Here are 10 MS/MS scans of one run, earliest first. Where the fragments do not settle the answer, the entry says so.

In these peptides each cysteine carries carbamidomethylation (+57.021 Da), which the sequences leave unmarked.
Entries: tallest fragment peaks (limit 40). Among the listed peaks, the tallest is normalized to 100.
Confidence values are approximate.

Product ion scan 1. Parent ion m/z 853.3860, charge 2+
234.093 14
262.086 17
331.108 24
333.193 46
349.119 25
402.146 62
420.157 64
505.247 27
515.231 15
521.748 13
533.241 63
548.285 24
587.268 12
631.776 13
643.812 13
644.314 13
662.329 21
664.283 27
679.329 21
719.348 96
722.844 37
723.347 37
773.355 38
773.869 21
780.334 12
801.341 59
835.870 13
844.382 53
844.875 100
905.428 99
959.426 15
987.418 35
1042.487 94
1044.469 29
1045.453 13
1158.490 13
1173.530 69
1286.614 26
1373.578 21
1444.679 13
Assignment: CTSAIMHWGNSQWK
Estimated probability: 0.99
Could also be: n/a
Molecular formula: C74H108N22O21S2
Mass error: +4.3 ppm
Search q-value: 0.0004
Assigned peaks: [(234.09, "a2"), (262.09, "b2"), (331.11, "b3-H2O"), (333.19, "y2"), (349.12, "b3"), (402.15, "b4-H2O"), (420.16, "b4"), (505.25, "a5"), (515.23, "b5-H2O"), (521.75, "y8++"), (533.24, "b5"), (548.29, "y4"), (587.27, "y9++"), (643.81, "y10++"), (644.31, "y5-H2O"), (662.33, "y5"), (664.28, "b6"), (679.33, "y11++"), (719.35, "y6"), (722.84, "y12++"), (723.35, "y12++ 13C"), (780.33, "b13++"), (801.34, "b7"), (844.38, "precursor-H2O++"), (844.88, "precursor-NH3++"), (905.43, "y7"), (959.43, "a8"), (987.42, "b8"), (1042.49, "y8"), (1158.49, "b10"), (1173.53, "y9"), (1286.61, "y10"), (1373.58, "b12"), (1444.68, "y12")]

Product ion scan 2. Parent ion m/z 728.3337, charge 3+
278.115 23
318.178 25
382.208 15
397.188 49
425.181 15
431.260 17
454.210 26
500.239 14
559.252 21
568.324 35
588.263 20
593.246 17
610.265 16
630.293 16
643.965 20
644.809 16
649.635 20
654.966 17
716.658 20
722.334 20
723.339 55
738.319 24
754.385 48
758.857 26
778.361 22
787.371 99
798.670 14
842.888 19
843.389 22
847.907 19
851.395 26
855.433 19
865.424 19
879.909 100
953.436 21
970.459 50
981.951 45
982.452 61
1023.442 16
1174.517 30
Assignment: GYGFGQGAGTLGM(+15.99)DTGEHLGNK
Estimated probability: 0.99
Could also be: n/a
Molecular formula: C92H139N27O33S
Mass error: +2.0 ppm
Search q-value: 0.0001
Assigned peaks: [(278.12, "b3"), (318.18, "y3"), (397.19, "a4"), (425.18, "b4"), (431.26, "y4"), (559.25, "y10++"), (568.32, "y5"), (610.27, "b6"), (722.33, "precursor-H2O+++"), (723.34, "y14++"), (738.32, "b8"), (754.39, "y7"), (758.86, "y15++"), (778.36, "y16-H2O++"), (787.37, "y16++"), (842.89, "y17-NH3++"), (843.39, "y17-NH3++ 13C"), (847.91, "y18-CH4SO++"), (851.40, "y17++"), (855.43, "y8"), (879.91, "y18++"), (953.44, "y19++"), (970.46, "y9"), (981.95, "y20++"), (982.45, "y20++ 13C"), (1174.52, "y11")]

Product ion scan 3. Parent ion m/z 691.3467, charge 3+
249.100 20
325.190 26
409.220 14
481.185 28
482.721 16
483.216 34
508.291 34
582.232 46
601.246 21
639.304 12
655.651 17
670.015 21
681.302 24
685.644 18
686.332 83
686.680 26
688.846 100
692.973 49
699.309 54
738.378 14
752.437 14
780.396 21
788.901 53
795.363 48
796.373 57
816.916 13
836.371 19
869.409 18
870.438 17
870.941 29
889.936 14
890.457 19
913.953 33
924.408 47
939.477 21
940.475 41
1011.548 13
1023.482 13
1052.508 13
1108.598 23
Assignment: GHVFEEHQVTGTPM(+15.99)FIVK
Estimated probability: 0.90
Could also be: n/a
Molecular formula: C94H142N24O27S
Mass error: -0.7 ppm
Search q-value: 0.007
Assigned peaks: [(482.72, "b8++"), (670.02, "precursor-CH4SO+++"), (681.30, "b6-H2O"), (699.31, "b6"), (836.37, "b7"), (889.94, "y15++"), (939.48, "y16++"), (1108.60, "y10")]

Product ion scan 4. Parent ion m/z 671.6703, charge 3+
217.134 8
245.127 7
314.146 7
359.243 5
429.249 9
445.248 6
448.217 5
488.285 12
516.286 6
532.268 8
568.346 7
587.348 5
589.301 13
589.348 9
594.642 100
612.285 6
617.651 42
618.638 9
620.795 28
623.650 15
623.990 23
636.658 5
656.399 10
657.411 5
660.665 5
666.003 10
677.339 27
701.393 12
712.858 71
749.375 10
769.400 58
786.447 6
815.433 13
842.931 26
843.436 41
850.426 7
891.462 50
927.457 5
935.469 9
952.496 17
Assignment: GSSPFLAICQHNNVELAR
Estimated probability: 0.99
Could also be: n/a
Molecular formula: C86H137N27O27S
Mass error: -0.4 ppm
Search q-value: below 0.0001
Assigned peaks: [(217.13, "int. PF-CO"), (245.13, "int. PF"), (359.24, "y3"), (429.25, "int. PFLA"), (445.25, "int. SPFL"), (488.29, "y4"), (532.27, "y9-NH3++"), (587.35, "y5"), (589.30, "b6"), (594.64, "y15+++"), (612.29, "y10-NH3++"), (620.80, "y10++"), (623.65, "y16+++"), (623.99, "y16+++ 13C"), (666.00, "precursor-NH3+++"), (677.34, "y11++"), (701.39, "y6"), (712.86, "y12++"), (769.40, "y13++"), (815.43, "y7"), (842.93, "y14++"), (843.44, "y14++ 13C"), (891.46, "y15++"), (935.47, "y8-NH3"), (952.50, "y8")]

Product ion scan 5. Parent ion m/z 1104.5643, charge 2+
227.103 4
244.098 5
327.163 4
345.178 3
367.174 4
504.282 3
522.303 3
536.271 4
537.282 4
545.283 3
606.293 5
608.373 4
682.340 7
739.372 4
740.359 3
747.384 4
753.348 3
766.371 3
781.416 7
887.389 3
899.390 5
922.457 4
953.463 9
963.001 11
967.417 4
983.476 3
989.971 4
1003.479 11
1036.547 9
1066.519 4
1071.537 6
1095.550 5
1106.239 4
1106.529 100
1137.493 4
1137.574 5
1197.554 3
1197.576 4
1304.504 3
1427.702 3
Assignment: HFHIFVGDLAPEVDQNTIR
Estimated probability: 0.60
Could also be: something else (0.40)
Assigned peaks: [(536.27, "y9++"), (682.34, "b5"), (781.42, "b6"), (953.46, "b8"), (1071.54, "y9"), (1095.55, "precursor-H2O++"), (1137.57, "b10"), (1427.70, "y13")]

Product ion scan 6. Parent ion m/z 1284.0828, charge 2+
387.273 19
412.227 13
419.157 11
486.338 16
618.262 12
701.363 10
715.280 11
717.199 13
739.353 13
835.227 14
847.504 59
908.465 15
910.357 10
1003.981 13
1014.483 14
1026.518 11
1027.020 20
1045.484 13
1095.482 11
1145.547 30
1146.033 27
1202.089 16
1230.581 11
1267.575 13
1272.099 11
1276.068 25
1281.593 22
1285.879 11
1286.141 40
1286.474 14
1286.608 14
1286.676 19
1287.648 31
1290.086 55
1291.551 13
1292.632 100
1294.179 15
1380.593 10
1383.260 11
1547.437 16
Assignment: YDTGINMDKVNEYSAFWEQTR
Estimated probability: 0.60
Could also be: something else (0.40)
Assigned peaks: [(419.16, "b4-H2O"), (910.36, "b8"), (1380.59, "b12")]

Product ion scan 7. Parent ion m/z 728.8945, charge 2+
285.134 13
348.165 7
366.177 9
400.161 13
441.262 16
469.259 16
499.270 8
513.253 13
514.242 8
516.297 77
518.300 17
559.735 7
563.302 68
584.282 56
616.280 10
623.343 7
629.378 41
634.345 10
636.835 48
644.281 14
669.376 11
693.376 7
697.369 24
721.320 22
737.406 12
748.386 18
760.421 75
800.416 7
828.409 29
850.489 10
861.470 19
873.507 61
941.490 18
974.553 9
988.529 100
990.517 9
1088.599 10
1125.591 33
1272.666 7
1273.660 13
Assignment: AIFHDIMIPMIR
Estimated probability: 0.99
Could also be: n/a
Molecular formula: C67H109N17O15S2
Mass error: +1.0 ppm
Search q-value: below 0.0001
Assigned peaks: [(285.13, "int. FH"), (366.18, "int. HDI"), (400.16, "int. FHD"), (441.26, "a4"), (469.26, "b4"), (499.27, "y4-NH3"), (516.30, "y4"), (563.30, "y9++"), (584.28, "b5"), (629.38, "y5"), (636.84, "y10++"), (669.38, "a6"), (693.38, "y11++"), (697.37, "b6"), (760.42, "y6"), (800.42, "a7"), (828.41, "b7"), (873.51, "y7"), (941.49, "b8"), (988.53, "y8"), (1125.59, "y9"), (1272.67, "y10")]

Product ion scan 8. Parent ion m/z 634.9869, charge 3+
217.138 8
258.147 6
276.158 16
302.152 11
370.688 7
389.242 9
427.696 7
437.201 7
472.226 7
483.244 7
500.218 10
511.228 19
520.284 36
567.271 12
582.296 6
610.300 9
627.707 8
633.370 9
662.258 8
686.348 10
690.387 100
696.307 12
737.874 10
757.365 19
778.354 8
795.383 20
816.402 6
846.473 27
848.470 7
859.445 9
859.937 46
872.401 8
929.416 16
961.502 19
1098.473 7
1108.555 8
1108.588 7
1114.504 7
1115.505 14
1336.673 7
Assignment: NAPFHEVFDGVGLMIEK
Estimated probability: 0.99
Could also be: n/a
Molecular formula: C87H131N21O25S
Mass error: +2.3 ppm
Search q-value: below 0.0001
Assigned peaks: [(258.15, "y2-H2O"), (276.16, "y2"), (389.24, "y3"), (520.28, "y4"), (567.27, "b5"), (610.30, "int. PFHEV"), (633.37, "y5"), (690.39, "y6"), (696.31, "b6"), (778.35, "b7-NH3"), (795.38, "b7"), (846.47, "y8"), (859.45, "y15++"), (961.50, "y9"), (1108.56, "y10"), (1114.50, "b10"), (1336.67, "y12")]

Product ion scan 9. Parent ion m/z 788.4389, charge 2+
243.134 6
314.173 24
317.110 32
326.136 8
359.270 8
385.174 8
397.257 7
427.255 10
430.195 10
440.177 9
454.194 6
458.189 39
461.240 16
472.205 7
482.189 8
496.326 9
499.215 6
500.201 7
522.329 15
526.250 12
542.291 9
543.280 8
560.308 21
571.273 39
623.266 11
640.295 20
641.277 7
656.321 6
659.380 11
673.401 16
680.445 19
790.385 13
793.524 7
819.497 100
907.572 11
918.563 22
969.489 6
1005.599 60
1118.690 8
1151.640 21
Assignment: (+42.01)-VSDNISVPSLYVIK
Estimated probability: 0.90
Could also be: n/a
Molecular formula: C72H118N16O23
Mass error: +4.9 ppm
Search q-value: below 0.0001
Assigned peaks: [(317.11, "int. SDN"), (326.14, "b3-H2O"), (359.27, "y3"), (430.20, "a4"), (440.18, "b4-H2O"), (458.19, "b4"), (461.24, "int. PSLY"), (522.33, "y4"), (543.28, "a5"), (560.31, "int. PSLYV"), (571.27, "b5"), (640.30, "b6-H2O"), (641.28, "b6-NH3"), (819.50, "y7"), (918.56, "y8"), (1005.60, "y9"), (1118.69, "y10")]

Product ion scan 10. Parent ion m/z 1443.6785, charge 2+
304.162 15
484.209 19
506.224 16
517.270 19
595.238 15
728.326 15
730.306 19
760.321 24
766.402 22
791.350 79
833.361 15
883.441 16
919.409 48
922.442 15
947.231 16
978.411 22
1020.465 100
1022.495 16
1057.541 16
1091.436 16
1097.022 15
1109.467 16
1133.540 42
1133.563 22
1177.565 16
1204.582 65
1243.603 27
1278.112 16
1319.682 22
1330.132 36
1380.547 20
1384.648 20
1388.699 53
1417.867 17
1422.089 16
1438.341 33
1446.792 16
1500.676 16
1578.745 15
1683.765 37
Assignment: DNNGTIDFTEFMLAIALTQSGDLDER
Estimated probability: 0.90
Could also be: n/a
Molecular formula: C123H192N32O46S
Mass error: +1.2 ppm
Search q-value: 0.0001
Assigned peaks: [(304.16, "y2"), (730.31, "b7"), (791.35, "y7"), (919.41, "y8"), (978.41, "b9"), (1020.47, "y9"), (1133.54, "y10"), (1204.58, "y11"), (1243.60, "y22++"), (1388.70, "y13")]

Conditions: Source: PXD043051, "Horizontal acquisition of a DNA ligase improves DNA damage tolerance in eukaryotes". Sample species: Adineta vaga. Digestion enzyme: trypsin. Recorded on timsTOF Pro.